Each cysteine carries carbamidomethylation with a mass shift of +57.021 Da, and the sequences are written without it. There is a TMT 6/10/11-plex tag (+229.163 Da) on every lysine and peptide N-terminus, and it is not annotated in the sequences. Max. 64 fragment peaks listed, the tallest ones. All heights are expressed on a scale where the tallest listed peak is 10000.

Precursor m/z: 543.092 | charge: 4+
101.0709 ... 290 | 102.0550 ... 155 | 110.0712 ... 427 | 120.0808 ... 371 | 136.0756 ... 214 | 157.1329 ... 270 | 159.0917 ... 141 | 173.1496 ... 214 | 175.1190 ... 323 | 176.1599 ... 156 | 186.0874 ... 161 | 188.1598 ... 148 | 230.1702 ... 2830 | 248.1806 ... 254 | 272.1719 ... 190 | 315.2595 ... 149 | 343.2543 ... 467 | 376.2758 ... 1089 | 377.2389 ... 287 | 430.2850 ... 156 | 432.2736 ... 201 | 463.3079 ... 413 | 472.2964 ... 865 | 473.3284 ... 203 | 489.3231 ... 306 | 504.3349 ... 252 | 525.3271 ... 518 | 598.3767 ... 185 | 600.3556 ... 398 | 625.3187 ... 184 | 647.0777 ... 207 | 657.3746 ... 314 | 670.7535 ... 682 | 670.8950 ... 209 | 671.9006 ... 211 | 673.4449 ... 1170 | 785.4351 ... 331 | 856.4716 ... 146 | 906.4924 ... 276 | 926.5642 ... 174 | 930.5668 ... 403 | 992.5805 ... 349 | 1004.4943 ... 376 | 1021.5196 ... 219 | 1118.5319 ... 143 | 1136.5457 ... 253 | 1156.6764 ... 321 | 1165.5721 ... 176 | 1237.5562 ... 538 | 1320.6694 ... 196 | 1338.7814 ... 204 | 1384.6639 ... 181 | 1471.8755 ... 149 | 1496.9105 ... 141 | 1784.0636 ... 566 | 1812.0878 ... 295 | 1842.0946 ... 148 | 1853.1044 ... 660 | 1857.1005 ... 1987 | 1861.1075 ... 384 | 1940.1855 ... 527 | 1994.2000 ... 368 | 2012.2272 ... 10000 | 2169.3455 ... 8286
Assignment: FKEEFKPLSK
Match confidence: fairly confident
Modifications: only the fixed ones
Elemental formula: C92[13C]16H173N17[15N]4O24
Protein match: A-kinase anchor protein 9 (AKAP9, Q99996)
Location: 1510-1519
Fragment ions:
101.0709 ... 290 (?) | 102.0550 ... 155 (immonium E) | 110.0712 ... 427 (?) | 120.0808 ... 371 (immonium F) | 136.0756 ... 214 (?) | 157.1329 ... 270 (?) | 159.0917 ... 141 (?) | 173.1496 ... 214 (?) | 175.1190 ... 323 (?) | 176.1599 ... 156 (?) | 186.0874 ... 161 (?) | 188.1598 ... 148 (?) | 230.1702 ... 2830 (cleaved tag) | 248.1806 ... 254 (?) | 272.1719 ... 190 (?) | 315.2595 ... 149 (?) | 343.2543 ... 467 (?) | 376.2758 ... 1089 (y1) | 377.2389 ... 287 (b1) | 430.2850 ... 156 (?) | 432.2736 ... 201 (b3^2) | 463.3079 ... 413 (y2) | 472.2964 ... 865 (?) | 473.3284 ... 203 (?) | 489.3231 ... 306 (?) | 504.3349 ... 252 (?) | 525.3271 ... 518 (?) | 598.3767 ... 185 (y9^3) | 600.3556 ... 398 (?) | 625.3187 ... 184 (?) | 647.0777 ... 207 (?) | 657.3746 ... 314 (?) | 670.7535 ... 682 (?) | 670.8950 ... 209 (?) | 671.9006 ... 211 (?) | 673.4449 ... 1170 (y4) | 785.4351 ... 331 (?) | 856.4716 ... 146 (?) | 906.4924 ... 276 (?) | 926.5642 ... 174 (?) | 930.5668 ... 403 (?) | 992.5805 ... 349 (b4) | 1004.4943 ... 376 (?) | 1021.5196 ... 219 (?) | 1118.5319 ... 143 (?) | 1136.5457 ... 253 (?) | 1156.6764 ... 321 (?) | 1165.5721 ... 176 (?) | 1237.5562 ... 538 (?) | 1320.6694 ... 196 (?) | 1338.7814 ... 204 (?) | 1384.6639 ... 181 (?) | 1471.8755 ... 149 (?) | 1496.9105 ... 141 (b6) | 1784.0636 ... 566 (?) | 1812.0878 ... 295 (?) | 1842.0946 ... 148 (?) | 1853.1044 ... 660 (?) | 1857.1005 ... 1987 (?) | 1861.1075 ... 384 (?) | 1940.1855 ... 527 (?) | 1994.2000 ... 368 (?) | 2012.2272 ... 10000 (?) | 2169.3455 ... 8286 (parent)

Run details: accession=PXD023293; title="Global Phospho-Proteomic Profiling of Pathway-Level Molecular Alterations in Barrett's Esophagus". Source organism: Homo sapiens. The sample: material: esophageal biopsy; multiplexed: Barrett's esophagus, paired adjacent normal and non-Barrett's control biopsies. The protease here was trypsin. Note that the instrument was Q Exactive HF-X. Where isotope peaks gave a fragment's charge, it was converted to its singly charged m/z.